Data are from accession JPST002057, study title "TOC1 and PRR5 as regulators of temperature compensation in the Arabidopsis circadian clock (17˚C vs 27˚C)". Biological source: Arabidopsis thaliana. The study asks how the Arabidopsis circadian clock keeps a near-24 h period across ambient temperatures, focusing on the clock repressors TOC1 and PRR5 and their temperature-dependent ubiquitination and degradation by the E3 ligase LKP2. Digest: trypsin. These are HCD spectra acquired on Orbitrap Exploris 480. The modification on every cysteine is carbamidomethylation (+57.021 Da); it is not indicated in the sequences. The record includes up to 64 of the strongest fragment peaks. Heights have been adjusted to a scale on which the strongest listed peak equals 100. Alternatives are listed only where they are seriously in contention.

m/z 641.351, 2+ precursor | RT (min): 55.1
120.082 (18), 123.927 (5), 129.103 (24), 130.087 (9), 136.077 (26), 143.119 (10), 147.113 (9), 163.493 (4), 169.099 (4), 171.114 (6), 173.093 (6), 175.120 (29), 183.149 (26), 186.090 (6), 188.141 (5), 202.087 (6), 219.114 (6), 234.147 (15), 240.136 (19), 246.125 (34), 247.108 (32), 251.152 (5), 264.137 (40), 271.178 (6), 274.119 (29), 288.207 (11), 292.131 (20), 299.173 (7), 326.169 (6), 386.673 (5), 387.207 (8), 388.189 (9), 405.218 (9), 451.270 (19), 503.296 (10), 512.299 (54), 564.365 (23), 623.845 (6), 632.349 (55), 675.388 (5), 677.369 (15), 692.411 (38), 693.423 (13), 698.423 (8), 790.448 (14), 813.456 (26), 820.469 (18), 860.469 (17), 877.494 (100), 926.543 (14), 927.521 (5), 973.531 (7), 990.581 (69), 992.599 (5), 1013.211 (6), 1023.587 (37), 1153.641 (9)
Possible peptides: {"QYLGQQLYLR": 0.99}
Modifications: none
Formula: C59H92N16O16
Theoretical neutral mass: 1280.6877 Da
Precursor neutral mass: 1280.687 Da
Residues the ladder does not order: Q6-L7
Identified fragments:
y1+: 175.12
y2+: 288.21
y3+: 451.27
y5+: 692.41
y6+: 820.47
y7+: 877.49
y8+: 990.58
y9+: 1153.64
b2+: 292.13
b3+: 405.22
y2-NH3+: 271.18
y5-NH3+: 675.39
y7-NH3+: 860.47
b2-H2O+: 274.12
b3-H2O+: 387.21
b3-NH3+: 388.19
a2+: 264.14
precursor-H2O++: 632.35
internal LG-CO: 143.12
internal LG: 171.11
internal GQ: 186.09
internal LGQ: 299.17
imm(Y): 136.08